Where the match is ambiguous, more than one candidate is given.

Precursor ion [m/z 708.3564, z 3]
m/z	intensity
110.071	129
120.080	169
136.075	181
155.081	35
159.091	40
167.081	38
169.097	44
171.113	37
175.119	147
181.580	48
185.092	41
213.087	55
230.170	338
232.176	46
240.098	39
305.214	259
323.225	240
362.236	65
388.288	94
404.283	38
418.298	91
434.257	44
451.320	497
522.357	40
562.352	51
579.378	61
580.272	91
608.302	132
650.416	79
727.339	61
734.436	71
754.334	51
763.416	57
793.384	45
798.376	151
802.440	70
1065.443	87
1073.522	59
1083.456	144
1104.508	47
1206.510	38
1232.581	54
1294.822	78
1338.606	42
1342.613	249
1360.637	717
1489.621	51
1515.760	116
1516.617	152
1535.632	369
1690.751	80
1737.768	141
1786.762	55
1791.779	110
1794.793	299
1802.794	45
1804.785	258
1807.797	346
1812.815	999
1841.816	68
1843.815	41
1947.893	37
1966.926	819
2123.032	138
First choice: (tmtpro)-GMDQGLLGMC(cam)PGEK(tmtpro), carrying a sodium ion in place of a proton (+21.982 Da) at an undetermined site
Assignment confidence: possible
Precursor neutral mass: 2122.047 Da
Peak assignments:
* 305.214 = tag ion
* 362.236 = b1
* 451.320 = y1
* 608.302 = b3
* 793.384 = b5
* 1104.508 = y7
* 1515.760 = y11

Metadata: The biological source of the sample is Mus musculus. Sample conditions: material: chondrocytes; extract: total protein (unenriched); fraction: 07. Peptides were produced with trypsin as the protease. Acquired on Orbitrap Fusion Lumos.